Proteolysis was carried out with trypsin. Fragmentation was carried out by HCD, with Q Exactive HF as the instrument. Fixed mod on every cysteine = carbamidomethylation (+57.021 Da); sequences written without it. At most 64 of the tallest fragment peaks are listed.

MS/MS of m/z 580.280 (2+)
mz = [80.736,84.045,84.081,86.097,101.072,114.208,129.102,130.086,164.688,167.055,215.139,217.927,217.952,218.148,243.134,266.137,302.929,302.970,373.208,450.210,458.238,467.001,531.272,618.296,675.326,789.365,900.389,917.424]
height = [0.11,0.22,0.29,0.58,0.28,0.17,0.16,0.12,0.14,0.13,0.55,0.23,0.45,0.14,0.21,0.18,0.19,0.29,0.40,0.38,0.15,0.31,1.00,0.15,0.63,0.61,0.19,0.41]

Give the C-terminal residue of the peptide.
R = arginine.

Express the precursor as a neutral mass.
Subtract 1.00728 from the m/z and multiply the result by 2: 1158.545 Da.

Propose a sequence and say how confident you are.
LEQNGSPMGAR
Match confidence: 0.99
Lower-ranked matches: nothing close

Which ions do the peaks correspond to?
84.05 immonium E-H2O | 86.10 immonium L/I | 101.07 immonium Q | 215.14 a2 | 243.13 b2 | 266.14 y5++ | 450.21 y9-H2O++ | 531.27 y5 | 618.30 y6 | 675.33 y7 | 789.37 y8 | 900.39 y9-NH3 | 917.42 y9

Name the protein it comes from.
DNA-binding protein SATB2 (SATB2, Q9UPW6), residues 34 to 44.

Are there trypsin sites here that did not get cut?
Zero.

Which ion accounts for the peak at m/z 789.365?
It is y8 at m/z 789.365: the last 8 residues (NGSPMGAR), charge 1+.

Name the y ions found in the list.
y5, y6, y7, y8 and y9.